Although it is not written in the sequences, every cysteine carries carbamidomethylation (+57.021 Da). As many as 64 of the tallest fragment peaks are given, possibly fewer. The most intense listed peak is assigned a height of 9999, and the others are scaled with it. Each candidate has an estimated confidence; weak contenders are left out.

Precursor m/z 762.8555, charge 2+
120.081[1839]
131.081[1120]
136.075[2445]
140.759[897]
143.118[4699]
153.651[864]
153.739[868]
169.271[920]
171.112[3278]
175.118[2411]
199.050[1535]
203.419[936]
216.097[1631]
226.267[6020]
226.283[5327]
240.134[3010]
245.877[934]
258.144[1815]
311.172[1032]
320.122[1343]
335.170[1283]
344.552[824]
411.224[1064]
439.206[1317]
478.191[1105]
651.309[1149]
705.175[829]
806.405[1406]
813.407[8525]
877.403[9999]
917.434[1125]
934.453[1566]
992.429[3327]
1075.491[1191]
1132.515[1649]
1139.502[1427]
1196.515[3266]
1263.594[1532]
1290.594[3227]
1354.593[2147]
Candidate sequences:
1) AVSAGFDPETM(+15.99)LDR, probability 0.99
PTMs: oxidation on M11 | Elemental formula: C64H101N17O24S | Calculated monoisotopic mass: 1523.6926 Da | Precursor error: +2.5 ppm | Intensity explained: 63% | Bond coverage: 8 of 13 | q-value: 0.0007 | Species: Chlamydomonas reinhardtii | Stretches of unproven order: A1-V2, P8-E9, T10-D13
Fragment annotation: 175.118 [y1], 651.309 [y5], 877.403 [y7], 439.206 [y7²⁺], 992.429 [y8], 1139.502 [y9], 1196.515 [y10], 1354.593 [y12], 171.112 [b2], 258.144 [b3], 813.407 [y7-CH4SO], 1132.515 [y10-CH4SO], 1290.594 [y12-CH4SO], 240.134 [b3-H2O], 311.172 [b4-H2O], 143.118 [a2], 216.097 [SAG internal], 320.122 [GFD internal], 120.081 [imm(F)]

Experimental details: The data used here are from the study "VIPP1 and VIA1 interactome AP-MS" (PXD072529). The study's record names Synechocystis sp. PCC 6803 and Chlamydomonas reinhardtii. Digestion of the proteins employed trypsin. Fragmentation = HCD.